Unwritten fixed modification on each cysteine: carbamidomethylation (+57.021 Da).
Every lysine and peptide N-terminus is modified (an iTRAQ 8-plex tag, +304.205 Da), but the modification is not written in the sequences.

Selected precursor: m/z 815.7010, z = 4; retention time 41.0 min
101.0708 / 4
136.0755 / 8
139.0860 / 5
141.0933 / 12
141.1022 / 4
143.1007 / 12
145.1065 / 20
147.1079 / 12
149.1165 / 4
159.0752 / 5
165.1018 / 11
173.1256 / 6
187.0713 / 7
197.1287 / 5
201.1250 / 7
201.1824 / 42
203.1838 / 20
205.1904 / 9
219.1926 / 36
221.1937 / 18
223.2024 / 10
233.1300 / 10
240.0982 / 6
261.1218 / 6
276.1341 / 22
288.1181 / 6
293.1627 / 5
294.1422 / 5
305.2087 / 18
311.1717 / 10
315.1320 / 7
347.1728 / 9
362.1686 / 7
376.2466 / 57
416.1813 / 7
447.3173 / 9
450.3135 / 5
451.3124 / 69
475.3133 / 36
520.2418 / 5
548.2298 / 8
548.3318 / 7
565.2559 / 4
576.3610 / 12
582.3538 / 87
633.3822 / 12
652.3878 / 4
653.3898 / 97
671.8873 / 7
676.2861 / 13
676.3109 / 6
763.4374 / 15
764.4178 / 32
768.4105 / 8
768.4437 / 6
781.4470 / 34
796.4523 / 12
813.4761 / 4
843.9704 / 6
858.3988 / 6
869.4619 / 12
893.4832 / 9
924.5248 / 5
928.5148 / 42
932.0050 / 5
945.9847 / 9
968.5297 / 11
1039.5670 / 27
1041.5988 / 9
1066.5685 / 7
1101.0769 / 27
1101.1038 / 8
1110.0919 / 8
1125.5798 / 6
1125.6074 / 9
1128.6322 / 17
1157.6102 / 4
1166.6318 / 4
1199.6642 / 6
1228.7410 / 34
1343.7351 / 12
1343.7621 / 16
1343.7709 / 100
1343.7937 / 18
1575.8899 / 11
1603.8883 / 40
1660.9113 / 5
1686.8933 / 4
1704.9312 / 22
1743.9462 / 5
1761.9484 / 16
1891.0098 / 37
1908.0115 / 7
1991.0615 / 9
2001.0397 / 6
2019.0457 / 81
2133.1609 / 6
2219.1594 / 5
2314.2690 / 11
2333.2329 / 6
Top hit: AVTGYKDPYTGEQISLFQAMK (secure, 99%)
Mods: only the fixed ones
Chemical formula: C127[13C]21H235N34[15N]3O42S
Mass error: +0.7 ppm
Matched intensity: 64%
Bond coverage: 17 of 20
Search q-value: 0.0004
Observed mass: 3258.775 Da
Residues whose order the peaks leave open: Y5-K6, P8-Y9, E12-Q13
Assignments:
- immonium Q, 101.0708
- immonium Y, 136.0755
- internal TG, 159.0752
- internal GE, 187.0713
- internal PY, 261.1218
- internal FQ, 276.1341
- internal TGE, 288.1181
- cleaved tag, 305.2087
- internal PYT, 362.1686
- b1, 376.2466
- a2, 447.3173
- y1, 451.3124
- b2, 475.3133
- internal PYTGE, 548.2298
- internal KD, 548.3318
- b3, 576.3610
- y2, 582.3538
- b4, 633.3822
- y3, 653.3898
- internal PYTGEQ, 676.2861
- y4-H2O, 763.4374
- y4-NH3, 764.4178
- internal GYKD, 768.4105
- y4, 781.4470
- b10-H2O^2+, 843.9704
- y5, 928.5148
- y6, 1041.5988
- b14^2+, 1066.5685
- b15-H2O^2+, 1101.0769
- b15^2+, 1110.0919
- y7, 1128.6322
- b16-H2O^2+, 1157.6102
- b16^2+, 1166.6318
- b6, 1228.7410
- b7, 1343.7709
- a9, 1575.8899
- b9, 1603.8883
- b10, 1704.9312
- b11-H2O, 1743.9462
- b11, 1761.9484
- a13, 1991.0615
- b13-H2O, 2001.0397
- b13, 2019.0457
- b15, 2219.1594

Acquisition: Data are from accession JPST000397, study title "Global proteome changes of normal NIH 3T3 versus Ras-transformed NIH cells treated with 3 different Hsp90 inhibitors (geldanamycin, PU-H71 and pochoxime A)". Species: Mus musculus. The sample: material: cultured fibroblast cells; time: 24 h treatment; medium: DMEM with 10% fetal bovine serum; mixed in run: normal NIH-3T3 and Ras-transformed NIH-3T3 cells treated with vehicle (DMSO), geldanamycin, PU-H71 or pochoxime A. Peptides were generated by digestion with trypsin. Measured on TripleTOF 5600.